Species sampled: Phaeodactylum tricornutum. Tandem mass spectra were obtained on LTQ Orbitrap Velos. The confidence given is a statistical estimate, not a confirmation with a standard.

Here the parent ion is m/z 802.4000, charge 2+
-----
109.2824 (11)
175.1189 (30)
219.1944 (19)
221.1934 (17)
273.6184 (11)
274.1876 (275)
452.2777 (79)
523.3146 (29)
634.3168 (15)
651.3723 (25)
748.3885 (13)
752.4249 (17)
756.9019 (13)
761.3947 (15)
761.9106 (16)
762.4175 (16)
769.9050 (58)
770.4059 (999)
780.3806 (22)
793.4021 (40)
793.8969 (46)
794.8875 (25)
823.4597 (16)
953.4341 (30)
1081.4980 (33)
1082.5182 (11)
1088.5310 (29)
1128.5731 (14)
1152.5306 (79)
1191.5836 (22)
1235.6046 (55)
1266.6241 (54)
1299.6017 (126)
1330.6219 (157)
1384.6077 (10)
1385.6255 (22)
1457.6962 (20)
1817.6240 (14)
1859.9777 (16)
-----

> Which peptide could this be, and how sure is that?
[iTRAQ8plex]-FAQTAM[Oxidation]GTSDVR (prob. 0.99)

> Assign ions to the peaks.
- 770.4059: prec-CH4SO++
- 274.1876: y2
- 1330.6219: b10
- 1152.5306: y11
- 452.2777: b1
- 1266.6241: b10-CH4SO
- 793.8969: prec-NH3++
- 793.4021: prec-H2O++
- 1081.4980: y10
- 953.4341: y9
- 175.1189: y1
- 1088.5310: y11-CH4SO
- 523.3146: b2
- 651.3723: b3
- 752.4249: b4
- 823.4597: b5
- 634.3168: y6
- 1128.5731: b8
- 1082.5182: y10 isotope

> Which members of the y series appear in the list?
y1, y2, y6, y9, y10 and y11.

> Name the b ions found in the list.
b1, b2, b3, b4, b5, b8 and b10.

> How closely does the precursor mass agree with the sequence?
Calc. m/z 802.4062, error -7.7 ppm.